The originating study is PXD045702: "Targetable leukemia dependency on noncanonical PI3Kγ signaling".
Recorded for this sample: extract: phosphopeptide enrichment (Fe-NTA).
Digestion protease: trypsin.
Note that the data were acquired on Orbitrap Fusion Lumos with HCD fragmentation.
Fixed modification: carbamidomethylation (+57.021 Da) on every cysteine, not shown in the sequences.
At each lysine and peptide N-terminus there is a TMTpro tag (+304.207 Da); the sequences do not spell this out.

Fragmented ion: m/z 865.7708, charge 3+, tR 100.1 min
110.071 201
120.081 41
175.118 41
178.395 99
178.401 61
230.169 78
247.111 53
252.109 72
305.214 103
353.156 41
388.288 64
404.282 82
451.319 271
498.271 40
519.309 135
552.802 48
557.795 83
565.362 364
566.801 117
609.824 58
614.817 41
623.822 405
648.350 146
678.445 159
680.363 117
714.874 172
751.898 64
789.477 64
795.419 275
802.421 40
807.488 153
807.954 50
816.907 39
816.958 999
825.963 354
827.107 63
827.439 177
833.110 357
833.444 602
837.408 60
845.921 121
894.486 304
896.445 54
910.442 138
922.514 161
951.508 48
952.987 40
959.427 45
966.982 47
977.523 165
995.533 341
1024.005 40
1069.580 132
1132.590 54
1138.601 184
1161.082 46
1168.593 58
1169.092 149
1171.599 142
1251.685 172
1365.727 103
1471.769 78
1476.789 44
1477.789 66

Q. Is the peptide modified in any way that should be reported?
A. Yes, modified as follows: phosphorylation on S10.

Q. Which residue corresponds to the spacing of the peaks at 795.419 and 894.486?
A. The residue matching the gap of 99.067 is valine (V), residue mass 99.068.

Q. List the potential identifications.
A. VDEFVTHNLS[+79.9663]FDEINK [almost certain, 99%]

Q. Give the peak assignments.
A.
| m/z | ion |
|---|---|
| 110.07 | imm(H) |
| 120.08 | imm(F) |
| 252.11 | int(HN) |
| 305.21 | cleaved tag |
| 353.16 | int(THN) |
| 404.28 | b1 |
| 451.32 | y1 |
| 519.31 | b2 |
| 557.80 | b7-H2O^2 |
| 565.36 | y2 |
| 566.80 | b7^2 |
| 614.82 | b8-H2O^2 |
| 623.82 | b8^2 |
| 648.35 | b3 |
| 678.45 | y3 |
| 680.36 | b9^2 |
| 714.87 | b10-H3PO4^2 |
| 751.90 | y10-H3PO4^2 |
| 789.48 | y4-H2O |
| 795.42 | b4 |
| 802.42 | y11-H3PO4^2 |
| 807.49 | y4 |
| 833.11 | precursor-H3PO4^3 |
| 833.44 | precursor-H3PO4^3 iso1 |
| 845.92 | b12-H3PO4^2 |
| 894.49 | b5 |
| 910.44 | b13-H3PO4^2 |
| 922.51 | y5 |
| 959.43 | b13^2 |
| 966.98 | b14-H3PO4^2 |
| 977.52 | b6-H2O |
| 995.53 | b6 |
| 1024.01 | b15-H3PO4^2 |
| 1069.58 | y6 |
| 1132.59 | b7 |
| 1138.60 | y7-H3PO4 |
| 1251.69 | y8-H3PO4 |
| 1365.73 | y9-H3PO4 |

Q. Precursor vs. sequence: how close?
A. Since the calculated m/z is 865.7711, the error works out to -0.4 ppm.